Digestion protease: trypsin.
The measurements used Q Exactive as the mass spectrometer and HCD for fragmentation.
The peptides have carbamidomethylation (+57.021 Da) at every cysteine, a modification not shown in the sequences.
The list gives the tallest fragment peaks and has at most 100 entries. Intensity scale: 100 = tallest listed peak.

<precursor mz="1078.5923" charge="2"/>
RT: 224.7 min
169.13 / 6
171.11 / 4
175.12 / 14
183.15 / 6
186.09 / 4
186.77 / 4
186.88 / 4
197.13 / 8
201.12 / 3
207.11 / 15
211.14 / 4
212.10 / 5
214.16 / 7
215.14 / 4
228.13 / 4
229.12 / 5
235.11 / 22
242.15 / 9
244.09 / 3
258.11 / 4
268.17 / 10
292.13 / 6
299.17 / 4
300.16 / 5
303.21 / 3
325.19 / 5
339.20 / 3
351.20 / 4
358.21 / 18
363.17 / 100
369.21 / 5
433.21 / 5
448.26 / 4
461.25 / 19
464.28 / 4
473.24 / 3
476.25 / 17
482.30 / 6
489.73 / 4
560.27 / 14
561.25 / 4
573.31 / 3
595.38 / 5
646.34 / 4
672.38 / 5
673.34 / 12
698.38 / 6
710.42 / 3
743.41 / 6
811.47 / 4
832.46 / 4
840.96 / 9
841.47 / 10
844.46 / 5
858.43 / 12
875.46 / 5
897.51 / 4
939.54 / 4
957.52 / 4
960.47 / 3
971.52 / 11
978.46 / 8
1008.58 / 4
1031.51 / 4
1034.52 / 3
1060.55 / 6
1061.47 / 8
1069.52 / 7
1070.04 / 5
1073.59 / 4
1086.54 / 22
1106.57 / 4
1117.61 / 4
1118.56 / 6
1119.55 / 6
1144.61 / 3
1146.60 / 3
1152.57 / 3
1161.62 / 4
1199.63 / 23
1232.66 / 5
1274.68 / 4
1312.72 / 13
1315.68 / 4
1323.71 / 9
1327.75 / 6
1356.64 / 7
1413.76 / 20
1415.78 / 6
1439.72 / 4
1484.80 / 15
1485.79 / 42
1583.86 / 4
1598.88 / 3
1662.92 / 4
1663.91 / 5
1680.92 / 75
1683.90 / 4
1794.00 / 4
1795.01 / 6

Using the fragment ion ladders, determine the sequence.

The precursor appears at m/z 1078.5923 with charge 2+; its neutral mass is 2155.170 Da.

y ions in order from the C-terminus, measured from water plus a proton (19.018):
y(n) 358.21: +339.19 = a gap that this step does not resolve
y(n) 473.24: +115.03 = D
y(n) 560.27: +87.03 = S
y(n) 858.43: +298.16 = a gap that this step does not resolve
y(n) 971.52: +113.09 = L/I
y(n) 1086.54: +115.02 = D
y(n) 1199.63: +113.09 = L/I
y(n) 1312.72: +113.09 = L/I
y(n) 1413.76: +101.04 = T
y(n) 1484.80: +71.04 = A
y(n) 1583.86: +99.06 = V
y(n) 1680.92: +97.06 = P
y(n) 1794.00: +113.08 = L/I
From the last y ion to the whole peptide (MH+): 362.18 = a gap that this step does not resolve

b series, N-terminal end first, starting from the mass of a proton (1.007):
b2 235.11: +234.10 = a gap that may be A + Y, or F + S, or H + P (this step gives no order)
b3 363.17: +128.06 = Q
b4 476.25: +113.08 = L/I
b5 573.31: +97.06 = P
b7 743.41: +170.10 = a gap that may be A + V, or G + L/I (this step gives no order)
b8 844.46: +101.05 = T

That gives [234.10 Da]QLPVATLLDL[298.16 Da]SD[339.19 Da]; these steps do not settle the rest. Mass does not tell L from I, so L stands for either.

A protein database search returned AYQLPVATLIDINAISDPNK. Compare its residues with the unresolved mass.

The gap of 234.10 is AY, calculated 234.100.
The gap of 298.16 is NAI, calculated 298.164.
The gap of 339.19 is PNK, calculated 339.191.
Its calculated mass is 2155.152 Da, and the precursor gives 2155.170.

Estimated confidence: probable
Peak assignments: y3 358.21, y4 473.24, y5 560.27, y8 858.43, y9 971.52, y10 1086.54, y11 1199.63, y12 1312.72, y13 1413.76, y14 1484.80, y15 1583.86, y16 1680.92, y16++ 840.96, y17 1794.00, y17++ 897.51, b2 235.11, b3 363.17, b4 476.25, b5 573.31, b7 743.41, b8 844.46, y10-NH3 1069.52, y13-H2O++ 698.38, y16-H2O 1662.92, y16-NH3++ 832.46, b9-H2O 939.54, a2 207.11, a4 448.26, PV-CO internal 169.13, VA internal 171.11, LP-CO internal 183.15, NA internal 186.09, PV internal 197.13, IS internal 201.12, LP internal 211.14, PN internal 212.10, QL-CO internal 214.16, TL internal 215.14, IN internal 228.13, ID internal 229.12, QL internal 242.15, PVA internal 268.17, YQ internal 292.13, INA internal 299.17, QLP internal 339.20, PVAT internal 369.21, PVATL internal 482.30, PVATLI internal 595.38, y16++ M+1 841.47, y16-H2O M+1 1663.91, y17 M+1 1795.01